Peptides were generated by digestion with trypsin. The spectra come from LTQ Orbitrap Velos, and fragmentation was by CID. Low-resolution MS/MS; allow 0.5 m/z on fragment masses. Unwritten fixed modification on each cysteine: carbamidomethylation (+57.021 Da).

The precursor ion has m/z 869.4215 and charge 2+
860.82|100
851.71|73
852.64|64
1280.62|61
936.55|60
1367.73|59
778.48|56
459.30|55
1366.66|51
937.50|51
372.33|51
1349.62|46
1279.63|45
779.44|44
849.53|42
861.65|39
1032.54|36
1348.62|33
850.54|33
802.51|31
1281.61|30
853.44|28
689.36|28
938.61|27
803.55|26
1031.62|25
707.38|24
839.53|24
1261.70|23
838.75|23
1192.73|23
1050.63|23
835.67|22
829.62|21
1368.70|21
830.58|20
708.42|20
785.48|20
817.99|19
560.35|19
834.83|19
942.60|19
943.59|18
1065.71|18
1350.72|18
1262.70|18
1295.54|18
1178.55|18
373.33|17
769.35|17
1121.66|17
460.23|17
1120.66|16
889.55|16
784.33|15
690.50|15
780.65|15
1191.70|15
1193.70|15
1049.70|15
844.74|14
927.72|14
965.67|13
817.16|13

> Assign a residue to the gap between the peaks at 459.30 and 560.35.
The gap equals 101.05 and corresponds to threonine (T), which has a residue mass of 101.05.

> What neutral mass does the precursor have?
1736.828 Da, i.e. (m/z − 1.00728) × 2.

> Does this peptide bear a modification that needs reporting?
Yes, record oxidation on M13.

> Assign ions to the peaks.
{"372.33": "y(3) +PQK", "459.30": "y(4) +S", "560.35": "y(5) +T", "707.38": "y(6) +M[Oxidation]", "778.48": "y(7) +A", "849.53": "y(8) +A", "936.55": "y(9) +S", "1049.70": "y(10) +L", "1120.66": "y(11) +A", "1191.70": "y(12) +A", "689.36": "b(8)", "802.51": "b(9) +L", "889.55": "b(10) +S", "1031.62": "b(12) +AA", "1178.55": "b(13) +M[Oxidation]", "1279.63": "b(14) +T", "1366.66": "b(15) +S", "942.60": "b(11)-18", "1261.70": "b(14)-18", "860.82": "precursor-18(2+)", "373.33": "y(3) iso1", "460.23": "y(4) iso1", "690.50": "b(8) iso1", "1262.70": "b(14)-18 iso1"}

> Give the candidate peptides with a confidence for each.
1) SSDSAVAALSAAM[Oxidation]TSPQK (prob. 99%)

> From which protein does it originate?
Histone H1 (H1, Q8T9R3), residues 2 to 19; the same sequence is also encoded elsewhere (other genes: 2).

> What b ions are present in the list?
b8, b9, b10, b12, b13, b14 and b15.

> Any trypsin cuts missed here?
No, none.

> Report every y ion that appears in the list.
y3, y4, y5, y6, y7, y8, y9, y10, y11 and y12.